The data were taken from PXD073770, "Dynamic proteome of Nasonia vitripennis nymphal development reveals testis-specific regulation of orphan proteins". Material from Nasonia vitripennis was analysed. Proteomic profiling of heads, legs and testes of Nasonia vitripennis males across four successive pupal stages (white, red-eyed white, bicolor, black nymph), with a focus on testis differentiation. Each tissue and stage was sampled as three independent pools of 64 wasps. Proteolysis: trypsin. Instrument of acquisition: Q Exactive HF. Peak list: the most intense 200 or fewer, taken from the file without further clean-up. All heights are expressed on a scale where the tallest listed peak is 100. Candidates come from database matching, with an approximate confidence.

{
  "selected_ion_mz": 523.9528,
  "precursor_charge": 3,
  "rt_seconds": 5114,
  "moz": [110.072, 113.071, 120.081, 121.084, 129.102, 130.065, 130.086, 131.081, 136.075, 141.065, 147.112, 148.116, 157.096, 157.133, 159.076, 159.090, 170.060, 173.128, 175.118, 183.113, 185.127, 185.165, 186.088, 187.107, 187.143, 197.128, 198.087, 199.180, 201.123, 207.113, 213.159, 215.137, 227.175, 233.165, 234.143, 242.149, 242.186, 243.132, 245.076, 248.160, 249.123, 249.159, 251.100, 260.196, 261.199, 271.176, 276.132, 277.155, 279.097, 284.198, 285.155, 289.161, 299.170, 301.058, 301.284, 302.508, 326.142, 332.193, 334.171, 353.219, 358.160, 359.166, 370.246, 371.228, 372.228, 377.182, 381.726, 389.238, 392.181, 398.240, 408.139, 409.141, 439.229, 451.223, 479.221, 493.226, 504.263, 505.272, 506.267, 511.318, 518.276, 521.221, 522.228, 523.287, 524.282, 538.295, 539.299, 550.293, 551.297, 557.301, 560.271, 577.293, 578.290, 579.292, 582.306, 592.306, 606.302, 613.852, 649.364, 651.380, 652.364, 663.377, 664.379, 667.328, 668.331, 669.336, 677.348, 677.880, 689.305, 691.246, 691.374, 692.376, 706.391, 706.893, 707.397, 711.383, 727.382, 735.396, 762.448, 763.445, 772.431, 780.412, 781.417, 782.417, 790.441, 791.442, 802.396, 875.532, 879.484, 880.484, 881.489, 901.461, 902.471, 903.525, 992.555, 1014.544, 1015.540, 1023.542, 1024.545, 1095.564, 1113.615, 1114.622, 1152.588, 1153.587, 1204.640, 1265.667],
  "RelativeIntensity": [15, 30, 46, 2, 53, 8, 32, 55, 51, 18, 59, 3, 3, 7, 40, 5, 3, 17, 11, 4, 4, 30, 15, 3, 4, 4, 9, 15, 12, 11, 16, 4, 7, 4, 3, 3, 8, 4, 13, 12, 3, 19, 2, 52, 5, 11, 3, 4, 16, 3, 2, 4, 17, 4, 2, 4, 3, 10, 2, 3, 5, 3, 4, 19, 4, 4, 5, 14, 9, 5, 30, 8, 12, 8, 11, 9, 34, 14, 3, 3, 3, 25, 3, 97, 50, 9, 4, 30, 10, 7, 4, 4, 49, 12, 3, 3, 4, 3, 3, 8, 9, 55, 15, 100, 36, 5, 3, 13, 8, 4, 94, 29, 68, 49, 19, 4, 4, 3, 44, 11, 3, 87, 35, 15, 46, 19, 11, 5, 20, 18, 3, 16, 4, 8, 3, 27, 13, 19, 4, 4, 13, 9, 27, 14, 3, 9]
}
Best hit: none found
Observed mass: 1568.837 Da